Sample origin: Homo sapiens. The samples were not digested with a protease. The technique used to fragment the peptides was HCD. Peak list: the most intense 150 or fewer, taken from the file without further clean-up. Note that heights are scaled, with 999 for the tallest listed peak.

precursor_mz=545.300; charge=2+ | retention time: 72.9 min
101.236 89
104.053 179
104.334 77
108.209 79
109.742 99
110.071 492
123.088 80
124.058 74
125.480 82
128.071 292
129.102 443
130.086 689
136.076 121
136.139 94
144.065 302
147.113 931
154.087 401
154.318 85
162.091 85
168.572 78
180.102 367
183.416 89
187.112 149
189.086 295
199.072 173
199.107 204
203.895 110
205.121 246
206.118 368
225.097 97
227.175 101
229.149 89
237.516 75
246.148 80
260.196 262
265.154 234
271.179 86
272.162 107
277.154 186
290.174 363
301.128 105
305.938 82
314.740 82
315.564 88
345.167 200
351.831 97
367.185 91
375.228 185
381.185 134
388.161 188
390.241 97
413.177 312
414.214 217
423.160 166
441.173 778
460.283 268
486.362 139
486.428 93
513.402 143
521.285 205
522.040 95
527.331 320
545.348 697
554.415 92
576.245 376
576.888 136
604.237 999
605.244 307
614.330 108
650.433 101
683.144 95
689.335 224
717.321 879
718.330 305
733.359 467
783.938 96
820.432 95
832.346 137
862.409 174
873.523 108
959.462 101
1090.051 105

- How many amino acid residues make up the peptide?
  It contains 9 residues.

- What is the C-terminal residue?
  Lysine, i.e. K.

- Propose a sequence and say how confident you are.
  1. DTSHYILIK - 99%

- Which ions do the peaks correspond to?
    110.071 imm. H
  129.102 y1-H2O
  130.086 y1-NH3
  136.076 imm. Y
  147.113 y1
  189.086 a2
  199.072 b2-H2O
  260.196 y2
  388.161 int(SHY)
  390.241 int(YIL)
  413.177 a4
  414.214 int(HYI)
  423.160 b4-H2O
  441.173 b4
  486.362 y4
  576.245 a5
  604.237 b5
  605.244 b5 iso1
  717.321 b6
  718.330 b6 iso1
  873.523 y7

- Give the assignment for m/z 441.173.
  m/z 441.173 represents b4, namely the first 4 residues (DTSH), charge 1+.

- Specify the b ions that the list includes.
  b4, b5 and b6.

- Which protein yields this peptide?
  DNA excision repair protein ERCC-5 (ERCC5, P28715), residues 285 to 293.

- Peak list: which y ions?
  y1, y2, y4 and y7.